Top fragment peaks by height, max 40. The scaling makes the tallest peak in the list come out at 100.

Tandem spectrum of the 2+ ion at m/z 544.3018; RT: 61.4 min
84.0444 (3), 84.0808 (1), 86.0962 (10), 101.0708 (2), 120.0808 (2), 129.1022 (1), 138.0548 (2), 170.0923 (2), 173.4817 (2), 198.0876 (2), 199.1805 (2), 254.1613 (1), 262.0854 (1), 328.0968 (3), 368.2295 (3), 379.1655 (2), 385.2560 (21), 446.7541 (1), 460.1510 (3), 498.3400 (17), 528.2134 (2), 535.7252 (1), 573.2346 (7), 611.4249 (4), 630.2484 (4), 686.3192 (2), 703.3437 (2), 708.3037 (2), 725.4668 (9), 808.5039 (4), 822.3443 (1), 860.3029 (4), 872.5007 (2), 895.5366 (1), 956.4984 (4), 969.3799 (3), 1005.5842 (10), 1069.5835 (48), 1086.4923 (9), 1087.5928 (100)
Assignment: QSM[+15.9949]NIIPRL
ID confidence: 99%
Modifications: oxidation on M3 | Formula: C46H82N14O14S | Intensity explained: 64% | Bonds covered: 6 of 8 | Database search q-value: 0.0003 | Protein match: DNA-directed RNA polymerase III subunit RPC2 (POLR3B, Q9NW08) | Location: 1118-1126 | Organism: Homo sapiens | Observed mass: 1086.589 Da
Explained peaks: 84.0444 Q-NH3 immonium | 86.0962 L/I immonium | 101.0708 a1+ | 198.0876 b2-H2O+ | 368.2295 y3-NH3+ | 385.2560 y3+ | 460.1510 b4-NH3+ | 498.3400 y4+ | 573.2346 b5-NH3+ | 611.4249 y5+ | 686.3192 b6-NH3+ | 703.3437 b6+ | 725.4668 y6+ | 808.5039 y7-CH4SO+ | 872.5007 y7+ | 895.5366 y8-CH4SO+ | 956.4984 b8+ | 1087.5928 prec+

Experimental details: Sample from Homo sapiens. Enzyme: none (no digestion step). Instrument = Orbitrap Fusion.